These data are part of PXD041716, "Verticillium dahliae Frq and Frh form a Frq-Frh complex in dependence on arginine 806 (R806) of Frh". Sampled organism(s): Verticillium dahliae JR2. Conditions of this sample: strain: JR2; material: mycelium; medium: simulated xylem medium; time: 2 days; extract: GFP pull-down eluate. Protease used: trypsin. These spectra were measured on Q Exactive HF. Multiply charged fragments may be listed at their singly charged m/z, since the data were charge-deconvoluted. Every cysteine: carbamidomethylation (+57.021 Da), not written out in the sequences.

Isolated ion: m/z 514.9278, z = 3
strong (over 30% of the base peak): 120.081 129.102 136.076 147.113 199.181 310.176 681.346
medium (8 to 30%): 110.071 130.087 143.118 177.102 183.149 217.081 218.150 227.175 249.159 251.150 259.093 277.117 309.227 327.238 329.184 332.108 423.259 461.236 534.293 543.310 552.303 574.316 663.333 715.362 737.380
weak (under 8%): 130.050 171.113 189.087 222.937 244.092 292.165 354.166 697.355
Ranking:
1. KVVSEDGFEELYK (99%)
Modifications: none
Backbone bonds with an ion: 8 of 12
Identified fragments: 120.081 is Imm-F; 129.102 is y1-H2O; 130.087 is y1-NH3; 136.076 is Imm-Y; 147.113 is y1; 189.087 is int(SE-CO); 217.081 is int(SE); 259.093 is int(EE); 277.117 is int(FE); 292.165 is y2-H2O; 309.227 is b3-H2O; 310.176 is y2; 327.238 is b3; 332.108 is int(SED); 423.259 is y3; 534.293 is y4-H2O; 543.310 is b5; 552.303 is y4; 663.333 is y5-H2O; 681.346 is y5; 697.355 is b7-H2O; 715.362 is b7